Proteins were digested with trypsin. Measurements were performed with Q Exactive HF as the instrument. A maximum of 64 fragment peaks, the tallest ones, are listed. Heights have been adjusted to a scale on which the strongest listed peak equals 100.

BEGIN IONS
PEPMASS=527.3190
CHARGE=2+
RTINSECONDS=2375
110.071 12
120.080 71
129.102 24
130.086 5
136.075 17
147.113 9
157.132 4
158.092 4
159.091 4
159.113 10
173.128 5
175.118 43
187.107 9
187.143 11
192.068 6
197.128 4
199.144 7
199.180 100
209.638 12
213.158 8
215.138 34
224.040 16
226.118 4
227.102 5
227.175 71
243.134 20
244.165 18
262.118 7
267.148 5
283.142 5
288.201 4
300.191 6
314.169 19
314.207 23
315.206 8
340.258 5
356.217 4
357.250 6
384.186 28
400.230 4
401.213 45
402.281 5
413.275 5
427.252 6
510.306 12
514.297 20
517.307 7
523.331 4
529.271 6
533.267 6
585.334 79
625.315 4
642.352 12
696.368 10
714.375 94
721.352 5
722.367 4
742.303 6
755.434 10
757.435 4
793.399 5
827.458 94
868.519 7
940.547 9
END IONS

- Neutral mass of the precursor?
  In daltons, 1052.623, from (m/z − 1.00728) × 2.

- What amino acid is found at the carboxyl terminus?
  Arginine, i.e. R.

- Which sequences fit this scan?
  {"LLIEAIPER": 0.99}

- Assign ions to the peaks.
  y1-NH3 = 158.092 | y1 = 175.118 | a2 = 199.180 | internal IE-CO = 215.138 | internal PE = 227.102 | b2 = 227.175 | internal IE = 243.134 | internal IEA = 314.169 | b3 = 340.258 | internal LIE = 356.217 | y3-NH3 = 384.186 | y3 = 401.213 | internal LIEA = 427.252 | y4 = 514.297 | y5 = 585.334 | y6-H2O = 696.368 | y6 = 714.375 | y7 = 827.458 | y8 = 940.547

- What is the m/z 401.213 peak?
  Ion: y3. m/z: 401.213. Corresponds to the last 3 residues (PER), charge 1+.

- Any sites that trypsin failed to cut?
  None were missed.

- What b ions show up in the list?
  b2 and b3.

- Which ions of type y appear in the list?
  y1, y3, y4, y5, y6, y7 and y8.